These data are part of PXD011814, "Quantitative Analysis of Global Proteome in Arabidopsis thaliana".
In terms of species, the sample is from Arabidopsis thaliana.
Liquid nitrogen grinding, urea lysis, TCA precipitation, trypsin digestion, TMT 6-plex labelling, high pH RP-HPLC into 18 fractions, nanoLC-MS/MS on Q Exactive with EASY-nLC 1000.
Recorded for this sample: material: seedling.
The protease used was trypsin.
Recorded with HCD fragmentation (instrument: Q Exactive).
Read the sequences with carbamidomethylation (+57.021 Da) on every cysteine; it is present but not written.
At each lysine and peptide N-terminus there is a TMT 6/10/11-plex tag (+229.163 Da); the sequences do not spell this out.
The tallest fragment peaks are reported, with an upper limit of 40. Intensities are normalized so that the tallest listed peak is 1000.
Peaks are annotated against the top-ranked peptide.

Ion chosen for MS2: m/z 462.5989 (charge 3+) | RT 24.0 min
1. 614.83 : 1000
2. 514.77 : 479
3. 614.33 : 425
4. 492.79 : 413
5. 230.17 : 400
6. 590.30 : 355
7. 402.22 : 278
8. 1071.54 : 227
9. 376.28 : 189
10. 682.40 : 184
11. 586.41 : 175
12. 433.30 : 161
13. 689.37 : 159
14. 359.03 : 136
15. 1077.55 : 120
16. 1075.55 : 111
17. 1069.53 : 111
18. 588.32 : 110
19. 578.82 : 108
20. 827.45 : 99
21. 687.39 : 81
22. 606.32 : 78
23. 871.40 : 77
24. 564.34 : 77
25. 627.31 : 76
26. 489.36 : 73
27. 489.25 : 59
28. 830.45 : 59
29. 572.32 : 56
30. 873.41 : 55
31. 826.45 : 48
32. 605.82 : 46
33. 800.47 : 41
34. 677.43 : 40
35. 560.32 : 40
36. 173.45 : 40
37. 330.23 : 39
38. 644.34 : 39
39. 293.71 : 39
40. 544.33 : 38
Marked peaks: -
Matches: no confident match
Neutral mass: 1384.775 Da